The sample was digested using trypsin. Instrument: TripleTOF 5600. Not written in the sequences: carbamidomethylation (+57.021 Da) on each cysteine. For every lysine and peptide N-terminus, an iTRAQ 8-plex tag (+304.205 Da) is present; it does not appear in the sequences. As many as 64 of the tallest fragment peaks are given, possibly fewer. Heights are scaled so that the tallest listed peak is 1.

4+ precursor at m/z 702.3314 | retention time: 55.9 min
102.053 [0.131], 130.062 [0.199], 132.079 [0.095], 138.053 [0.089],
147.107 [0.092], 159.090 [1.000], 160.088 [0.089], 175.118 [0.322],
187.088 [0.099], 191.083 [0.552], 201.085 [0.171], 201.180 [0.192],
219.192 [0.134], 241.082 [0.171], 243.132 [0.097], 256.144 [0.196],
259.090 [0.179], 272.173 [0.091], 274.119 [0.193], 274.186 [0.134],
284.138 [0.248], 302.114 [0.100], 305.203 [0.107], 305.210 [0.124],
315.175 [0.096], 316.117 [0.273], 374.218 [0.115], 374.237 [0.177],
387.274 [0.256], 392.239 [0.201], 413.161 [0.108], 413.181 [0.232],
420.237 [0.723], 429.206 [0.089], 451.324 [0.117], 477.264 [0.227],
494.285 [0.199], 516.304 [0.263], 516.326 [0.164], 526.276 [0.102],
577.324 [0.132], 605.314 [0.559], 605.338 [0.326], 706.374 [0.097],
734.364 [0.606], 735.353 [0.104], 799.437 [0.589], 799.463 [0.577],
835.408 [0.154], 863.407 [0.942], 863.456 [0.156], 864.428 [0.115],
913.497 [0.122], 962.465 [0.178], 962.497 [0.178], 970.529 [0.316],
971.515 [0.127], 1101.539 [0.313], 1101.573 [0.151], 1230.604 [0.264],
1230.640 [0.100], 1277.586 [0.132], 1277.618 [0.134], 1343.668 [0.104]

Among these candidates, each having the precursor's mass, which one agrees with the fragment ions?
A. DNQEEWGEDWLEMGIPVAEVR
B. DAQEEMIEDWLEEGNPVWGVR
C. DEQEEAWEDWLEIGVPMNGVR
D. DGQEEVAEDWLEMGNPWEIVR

DGQEEVAEDWLEMGNPWEIVR, labeled D. A count of matched b and y ions gives 4 for A, 3 for B, 3 for C and 16 for D.

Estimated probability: 0.99
Fragment annotation:
| m/z | ion |
|---|---|
| 159.090 | imm W |
| 175.118 | y1 |
| 201.085 | int AE |
| 241.082 | int EE-H2O |
| 243.132 | int LE |
| 256.144 | int PW-CO |
| 259.090 | int EE |
| 274.119 | int DW-CO |
| 274.186 | y2 |
| 284.138 | int PW |
| 302.114 | int DW |
| 305.210 | cleaved tag |
| 387.274 | y3 |
| 392.239 | a1 |
| 413.181 | int PWE |
| 420.237 | b1 |
| 477.264 | b2 |
| 577.324 | a3 |
| 605.314 | b3 |
| 734.364 | b4 |
| 799.437 | y6 |
| 835.408 | a5 |
| 863.407 | b5 |
| 913.497 | y7 |
| 962.465 | b6 |
| 970.529 | y8 |
| 1101.539 | y9 |
| 1230.604 | y10 |
| 1277.586 | b9 |
| 1343.668 | y11 |